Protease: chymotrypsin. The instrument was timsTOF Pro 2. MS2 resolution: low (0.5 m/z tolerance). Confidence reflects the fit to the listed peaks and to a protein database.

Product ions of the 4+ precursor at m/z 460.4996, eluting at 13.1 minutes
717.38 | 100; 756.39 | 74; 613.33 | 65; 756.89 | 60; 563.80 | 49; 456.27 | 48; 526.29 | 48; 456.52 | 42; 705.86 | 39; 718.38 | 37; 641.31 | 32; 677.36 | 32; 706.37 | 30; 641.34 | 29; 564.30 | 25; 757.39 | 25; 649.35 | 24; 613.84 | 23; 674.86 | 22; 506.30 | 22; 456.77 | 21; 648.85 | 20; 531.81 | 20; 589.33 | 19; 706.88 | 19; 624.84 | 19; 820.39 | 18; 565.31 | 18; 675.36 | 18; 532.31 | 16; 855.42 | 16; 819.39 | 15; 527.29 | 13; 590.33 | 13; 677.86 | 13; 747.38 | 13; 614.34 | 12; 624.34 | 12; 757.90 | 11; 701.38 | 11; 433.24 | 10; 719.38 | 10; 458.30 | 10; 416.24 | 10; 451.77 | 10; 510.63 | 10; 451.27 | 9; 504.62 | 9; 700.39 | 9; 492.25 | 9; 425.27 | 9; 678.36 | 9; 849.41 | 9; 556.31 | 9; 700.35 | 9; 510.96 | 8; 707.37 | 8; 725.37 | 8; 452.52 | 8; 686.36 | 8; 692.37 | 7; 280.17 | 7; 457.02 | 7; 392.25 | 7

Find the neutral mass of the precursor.
1837.969 Da, found by subtracting 1.00728 from the m/z and multiplying the difference by 4.

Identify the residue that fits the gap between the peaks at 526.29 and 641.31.
A residue mass of 115.03, that of aspartate (D), matches the observed gap of 115.02.

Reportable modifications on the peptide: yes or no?
No.

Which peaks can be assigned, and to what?
425.27 (y3+ +SRY) | 526.29 (y4+ +T) | 641.31 (y5+ +D) | 855.42 (y7+ +LT) | 506.30 (y8++ +R) | 563.80 (y9++ +D) | 613.33 (y10++ +V) | 677.36 (y12++ +GA) | 705.86 (y13++ +G) | 756.39 (y14++ +T) | 725.37 (y6-NH3+) | 820.39 (y15++ or b16-H2O++) | 456.27 (parent-H2O++++) | 527.29 (y4+ isotope)

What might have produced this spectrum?
#1 KAKTGGAVDRLTDTSRY (high)

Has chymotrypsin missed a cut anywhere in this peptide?
Uncut after L11; total 1.

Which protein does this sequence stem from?
Tubulin polymerization-promoting protein family member 3 (TPPP3, Q9BW30), residues 115 to 131.

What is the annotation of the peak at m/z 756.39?
m/z 756.39 is labelled y14++, which refers to the last 14 residues (TGGAVDRLTDTSRY), charge 2+.

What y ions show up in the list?
y3, y4, y5, y7, y8, y9, y10, y12, y13 and y14.